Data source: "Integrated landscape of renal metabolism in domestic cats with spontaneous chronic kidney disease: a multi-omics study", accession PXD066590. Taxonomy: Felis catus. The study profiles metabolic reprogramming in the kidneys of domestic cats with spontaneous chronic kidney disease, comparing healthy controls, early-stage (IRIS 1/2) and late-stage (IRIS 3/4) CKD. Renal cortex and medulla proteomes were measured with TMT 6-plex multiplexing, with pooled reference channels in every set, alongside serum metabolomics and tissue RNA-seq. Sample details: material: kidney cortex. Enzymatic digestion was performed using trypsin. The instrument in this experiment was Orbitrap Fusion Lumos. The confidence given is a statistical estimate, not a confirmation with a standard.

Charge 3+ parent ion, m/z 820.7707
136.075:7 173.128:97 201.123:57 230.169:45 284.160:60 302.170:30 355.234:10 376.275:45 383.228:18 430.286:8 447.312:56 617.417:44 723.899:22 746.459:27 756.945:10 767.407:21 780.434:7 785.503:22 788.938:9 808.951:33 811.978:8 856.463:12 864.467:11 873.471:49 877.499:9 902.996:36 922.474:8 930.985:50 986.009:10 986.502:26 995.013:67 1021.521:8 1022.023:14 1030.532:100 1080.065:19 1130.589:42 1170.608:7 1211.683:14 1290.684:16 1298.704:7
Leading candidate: SITVAQDEGIRPNTTMEGLAK[TMT6plex] - 0.99
Mods: a TMT 6/10/11-plex tag on K21
Molecular formula: C101[13C]4H179N28[15N]O36S
Monoisotopic mass: 2459.2893 Da
Error: +0.4 ppm
Source protein: acetyl-CoA C-acetyltransferase (ACAA1, A0ABI7WP29)
Protein positions: 241-261
Protein's organism: Felis catus
Observed mass: 2459.290 Da
Order not shown by the fragments: S1-I2, P12-T15, G18-L19
Fragment annotation: 376.28 -> y1 | 447.31 -> y2 | 617.42 -> y4 | 746.46 -> y5 | 877.50 -> y6 | 1290.68 -> y10 | 723.90 -> y11++ | 780.43 -> y12++ | 808.95 -> y13++ | 873.47 -> y14++ | 930.99 -> y15++ | 995.01 -> y16++ | 1030.53 -> y17++ | 1080.07 -> y18++ | 1130.59 -> y19++ | 201.12 -> b2 | 302.17 -> b3 | 1170.61 -> b11 | 430.29 -> y2-NH3 | 864.47 -> y14-H2O++ | 922.47 -> y15-NH3++ | 986.01 -> y16-H2O++ | 986.50 -> y16-NH3++ | 1021.52 -> y17-H2O++ | 1022.02 -> y17-NH3++ | 284.16 -> b3-H2O | 383.23 -> b4-H2O | 173.13 -> a2 | 230.17 -> whole tag